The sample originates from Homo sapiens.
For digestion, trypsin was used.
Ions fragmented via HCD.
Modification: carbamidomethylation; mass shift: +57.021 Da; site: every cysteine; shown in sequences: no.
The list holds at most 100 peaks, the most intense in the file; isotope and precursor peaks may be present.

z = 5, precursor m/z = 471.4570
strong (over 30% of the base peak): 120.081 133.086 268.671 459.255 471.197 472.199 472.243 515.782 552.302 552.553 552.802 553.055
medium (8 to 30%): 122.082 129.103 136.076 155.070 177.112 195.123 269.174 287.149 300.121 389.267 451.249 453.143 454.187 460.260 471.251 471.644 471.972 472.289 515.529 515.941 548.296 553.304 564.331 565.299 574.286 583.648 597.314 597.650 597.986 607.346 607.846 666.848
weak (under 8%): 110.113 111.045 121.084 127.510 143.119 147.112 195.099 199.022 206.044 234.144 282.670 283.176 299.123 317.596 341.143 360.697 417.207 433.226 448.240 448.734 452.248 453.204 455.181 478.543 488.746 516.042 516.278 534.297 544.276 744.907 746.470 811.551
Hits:
1. FFRIPFIRPADQYKDPQSK (very likely)
Mass error: +4.6 ppm
Matched intensity: 29%
Source protein: Unconventional myosin-VI (MYO6, Q9UM54)
Organism: Homo sapiens
Residues whose order the peaks leave open: F1-R3, P5-F6, I7-Q12, Y13-K14, P16-Q17
Peak annotations: 120.081 immonium F; 121.084 immonium F+i; 129.103 y(1)-H2O; 136.076 immonium Y; 147.112 y(1); 234.144 y(2); 282.670 b(4)(2+); 433.226 y(7)(2+); 451.249 b(3); 459.255 y(4); 460.260 y(4)+i; 488.746 y(8)-NH3(2+); 515.941 y(13)(3+); 516.278 y(13)(3+)+i; 564.331 b(4); 574.286 y(5); 597.314 y(15)(3+); 597.650 y(15)(3+)+i; 597.986 y(15)(3+)+2i; 744.907 b(12)(2+)